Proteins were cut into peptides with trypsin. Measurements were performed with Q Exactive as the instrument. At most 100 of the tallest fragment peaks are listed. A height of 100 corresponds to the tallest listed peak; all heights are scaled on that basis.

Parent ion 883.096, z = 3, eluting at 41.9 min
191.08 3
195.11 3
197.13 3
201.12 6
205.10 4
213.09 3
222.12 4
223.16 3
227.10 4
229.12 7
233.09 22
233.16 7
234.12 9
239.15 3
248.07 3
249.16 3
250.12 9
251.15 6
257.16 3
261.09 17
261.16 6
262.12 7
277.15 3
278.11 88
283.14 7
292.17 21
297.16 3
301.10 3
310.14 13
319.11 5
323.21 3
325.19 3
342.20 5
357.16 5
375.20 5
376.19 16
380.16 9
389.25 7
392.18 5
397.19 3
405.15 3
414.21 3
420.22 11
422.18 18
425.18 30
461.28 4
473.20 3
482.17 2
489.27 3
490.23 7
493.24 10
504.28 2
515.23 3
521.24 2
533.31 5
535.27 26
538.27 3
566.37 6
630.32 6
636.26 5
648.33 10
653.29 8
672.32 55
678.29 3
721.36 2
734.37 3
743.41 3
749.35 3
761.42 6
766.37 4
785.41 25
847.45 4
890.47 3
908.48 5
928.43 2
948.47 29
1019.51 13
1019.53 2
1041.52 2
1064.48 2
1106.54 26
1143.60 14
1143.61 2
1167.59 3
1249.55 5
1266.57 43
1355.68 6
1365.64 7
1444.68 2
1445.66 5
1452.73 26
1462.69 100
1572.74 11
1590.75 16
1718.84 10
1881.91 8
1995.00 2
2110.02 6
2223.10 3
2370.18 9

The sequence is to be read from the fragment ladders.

Given a precursor m/z of 883.096 and a charge of 3+, the neutral mass equals 2646.266 Da.

Reading the y ions from the C-terminus, with water plus a proton (19.018) as the start:
y? 422.18: +403.16 = a gap, not read here
y? 535.27: +113.09 = L/I
y? 672.32: +137.05 = H
y? 785.41: +113.09 = L/I
y? 948.47: +163.06 = Y
y? 1019.51: +71.04 = A
y? 1106.54: +87.03 = S
y? 1266.57: +160.03 = C(+57.02)
y? 1365.64: +99.07 = V
y? 1462.69: +97.05 = P
y? 1590.75: +128.06 = Q
y? 1718.84: +128.09 = K
y? 1881.91: +163.07 = Y
y? 1995.00: +113.09 = L/I
y? 2110.02: +115.02 = D
y? 2223.10: +113.08 = L/I
y? 2370.18: +147.08 = F
Between the last y ion and the whole peptide (MH+): 277.09 = tentatively N + Y, order unknown

From the N-terminus, the b series, with one proton (1.007) as its origin:
b2 278.11: +277.10 = tentatively N + Y, order unknown
b3 425.18: +147.07 = F
b4 538.27: +113.09 = L/I
b5 653.29: +115.02 = D
b6 766.37: +113.08 = L/I

These steps get as far as <277.10>FLDLYKQPVC(+57.02)SAYLHL<403.16>, leaving the gaps open. L is written for L/I.

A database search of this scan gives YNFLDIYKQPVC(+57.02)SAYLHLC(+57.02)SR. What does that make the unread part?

- YN: calculated 277.106, observed 277.10
- C(+57.02)SR: calculated 403.164, observed 403.16
Total: 2646.272 Da calculated, 2646.266 Da from the precursor.

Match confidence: 0.99
Fragment matches:
int. PV	197.13
int. LD-CO	201.12
int. LH-CO	223.16
int. LD	229.12
int. FL-CO	233.16
int. NF-CO	234.12
int. C(+57.02)S	248.07
int. IY-CO	249.16
a2	250.12
int. LH	251.15
int. KQ	257.16
b2-NH3	261.09
int. FL	261.16
int. NF	262.12
int. IY	277.15
b2	278.11
int. YK	292.17
int. C(+57.02)SA-H2O	301.10
int. C(+57.02)SA	319.11
int. QPV	325.19
int. LDI	342.20
int. PVC(+57.02)	357.16
int. NFL	375.20
int. FLD	376.19
int. DIY	392.18
a3	397.19
y3-NH3	405.15
int. YLH	414.21
int. YKQ	420.22
y3	422.18
b3	425.18
int. C(+57.02)SAY	482.17
int. FLDI	489.27
int. NFLD	490.23
int. PVC(+57.02)SA	515.23
b4-NH3	521.24
int. IYKQ	533.31
y4	535.27
b4	538.27
b5-NH3	636.26
b5	653.29
y5	672.32
int. PVC(+57.02)SAY	678.29
b6-NH3	749.35
b6	766.37
y6	785.41
y7	948.47
y8	1019.51
y9	1106.54
b9-H2O	1167.59
y10-NH3	1249.55
y10	1266.57
y11	1365.64
y12-H2O	1444.68
y12-NH3	1445.66
y12	1462.69
y13-H2O	1572.74
y13	1590.75
y14	1718.84
y15	1881.91
y16	1995.00
y17	2110.02
y18	2223.10
y19	2370.18
Looks chimeric with: FYPPDPAQLTEDITR, charge 2, m/z 881.93; its peaks: y3 389.25, y4 504.28, y6 734.37, y7 847.45, y10 1143.60, y12 1355.68, y13 1452.73